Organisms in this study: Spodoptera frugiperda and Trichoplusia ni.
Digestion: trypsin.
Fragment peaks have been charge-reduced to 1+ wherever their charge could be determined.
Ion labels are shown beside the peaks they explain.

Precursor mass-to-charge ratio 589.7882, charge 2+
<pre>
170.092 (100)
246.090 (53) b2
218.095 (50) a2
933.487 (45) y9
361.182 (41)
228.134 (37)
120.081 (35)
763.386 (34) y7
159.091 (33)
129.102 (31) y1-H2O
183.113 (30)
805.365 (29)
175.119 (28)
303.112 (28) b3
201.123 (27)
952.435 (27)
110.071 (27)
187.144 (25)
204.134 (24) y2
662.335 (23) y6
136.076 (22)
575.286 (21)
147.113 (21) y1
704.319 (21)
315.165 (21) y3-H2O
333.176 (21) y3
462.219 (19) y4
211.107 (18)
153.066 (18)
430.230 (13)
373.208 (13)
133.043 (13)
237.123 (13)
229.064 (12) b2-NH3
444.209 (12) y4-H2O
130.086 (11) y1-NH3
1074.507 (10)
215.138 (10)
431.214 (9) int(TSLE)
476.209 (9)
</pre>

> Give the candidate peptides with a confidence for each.
  NMGLTSLEEGK | firm, 99%

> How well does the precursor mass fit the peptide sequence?
The calculated m/z is 589.7897, so the error is -2.6 ppm.

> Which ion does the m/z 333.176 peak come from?
At m/z 333.176 the ion is y3, which denotes the last 3 residues (EGK), charge 1+.

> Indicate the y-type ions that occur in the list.
y1, y2, y3, y4, y6, y7 and y9.